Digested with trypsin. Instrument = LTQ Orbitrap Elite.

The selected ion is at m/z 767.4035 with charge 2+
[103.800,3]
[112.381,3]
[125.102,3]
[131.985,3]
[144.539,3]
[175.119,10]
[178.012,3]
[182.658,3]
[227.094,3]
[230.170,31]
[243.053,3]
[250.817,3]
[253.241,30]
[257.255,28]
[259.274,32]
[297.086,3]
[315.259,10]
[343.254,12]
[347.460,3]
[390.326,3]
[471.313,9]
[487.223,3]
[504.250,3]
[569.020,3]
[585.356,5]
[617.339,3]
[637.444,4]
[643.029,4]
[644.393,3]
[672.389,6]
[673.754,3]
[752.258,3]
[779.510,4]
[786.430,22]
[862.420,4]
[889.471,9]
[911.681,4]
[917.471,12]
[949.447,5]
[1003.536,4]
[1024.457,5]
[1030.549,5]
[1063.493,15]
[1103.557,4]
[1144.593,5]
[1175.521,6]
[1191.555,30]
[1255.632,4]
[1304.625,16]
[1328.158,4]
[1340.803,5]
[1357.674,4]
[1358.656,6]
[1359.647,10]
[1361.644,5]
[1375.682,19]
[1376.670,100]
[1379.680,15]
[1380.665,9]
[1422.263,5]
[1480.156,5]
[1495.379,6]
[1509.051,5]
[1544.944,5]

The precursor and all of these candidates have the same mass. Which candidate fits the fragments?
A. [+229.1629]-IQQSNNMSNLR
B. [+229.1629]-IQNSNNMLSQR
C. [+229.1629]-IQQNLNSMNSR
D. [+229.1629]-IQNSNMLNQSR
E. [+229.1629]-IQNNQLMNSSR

[+229.1629]-IQNSNMLNQSR, candidate D.

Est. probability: 99%
Peak labels:
m/z 175.119: y1
m/z 230.170: intact tag
m/z 315.259: a1
m/z 343.254: b1
m/z 471.313: b2
m/z 487.223: y4-NH3
m/z 504.250: y4
m/z 585.356: b3
m/z 617.339: y5
m/z 644.393: a4
m/z 672.389: b4
m/z 786.430: b5
m/z 862.420: y7
m/z 889.471: a6
m/z 917.471: b6
m/z 949.447: y8
m/z 1030.549: b7
m/z 1063.493: y9
m/z 1144.593: b8
m/z 1191.555: y10
m/z 1255.632: b9-NH3